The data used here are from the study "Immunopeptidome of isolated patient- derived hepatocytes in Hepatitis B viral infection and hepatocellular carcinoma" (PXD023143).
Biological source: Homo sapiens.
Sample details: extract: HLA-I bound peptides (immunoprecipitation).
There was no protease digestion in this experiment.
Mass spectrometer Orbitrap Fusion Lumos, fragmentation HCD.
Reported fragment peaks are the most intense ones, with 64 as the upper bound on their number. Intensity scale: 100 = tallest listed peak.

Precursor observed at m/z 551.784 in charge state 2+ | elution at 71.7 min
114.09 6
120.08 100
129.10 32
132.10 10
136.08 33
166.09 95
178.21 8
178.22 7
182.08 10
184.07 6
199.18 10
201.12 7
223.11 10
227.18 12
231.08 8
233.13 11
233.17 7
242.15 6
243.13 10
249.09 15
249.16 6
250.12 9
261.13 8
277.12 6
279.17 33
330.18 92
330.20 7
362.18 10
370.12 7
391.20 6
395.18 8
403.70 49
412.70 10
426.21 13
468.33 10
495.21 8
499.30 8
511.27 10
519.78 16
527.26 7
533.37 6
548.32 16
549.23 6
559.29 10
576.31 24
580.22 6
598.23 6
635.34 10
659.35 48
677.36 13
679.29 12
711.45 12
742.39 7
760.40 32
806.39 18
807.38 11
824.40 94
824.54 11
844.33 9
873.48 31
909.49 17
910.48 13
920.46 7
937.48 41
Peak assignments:
* 166.09 = y1 +F
* 279.17 = y2 +L
* 426.21 = y3 +M[+15.9949]
* 527.26 = y4 +T
* 576.31 = b5
* 677.36 = b6 +T
* 824.40 = b7 +M[+15.9949]
* 412.70 = b7++
* 937.48 = b8 +L
* 559.29 = b5-NH3
* 659.35 = b6-H2O
* 330.18 = b6-H2O++
* 760.40 = b7-CH4SO
* 806.39 = b7-H2O
* 807.38 = b7-NH3
* 403.70 = b7-H2O++
* 873.48 = b8-CH4SO
* 920.46 = b8-NH3
* 548.32 = a5
* 909.49 = a8
* 519.78 = precursor-CH4SO++
* 201.12 = int(VT)
* 231.08 = int(TM[+15.9949]-H2O)
* 233.13 = int(M[+15.9949]L-CO)
* 249.09 = int(TM[+15.9949])
* 261.13 = int(M[+15.9949]L)
* 362.18 = int(TM[+15.9949]L)
* 120.08 = imm(F)
Peptide: KFSNVTM[+15.9949]LF
ID confidence: 99%
PTMs: oxidation on M7
Theoretical neutral mass: 1101.5529 Da
Explained intensity: 70%
Bonds covered: 4 of 8
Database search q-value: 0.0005
Neutral mass: 1101.553 Da
Order taken from the database: K1-V5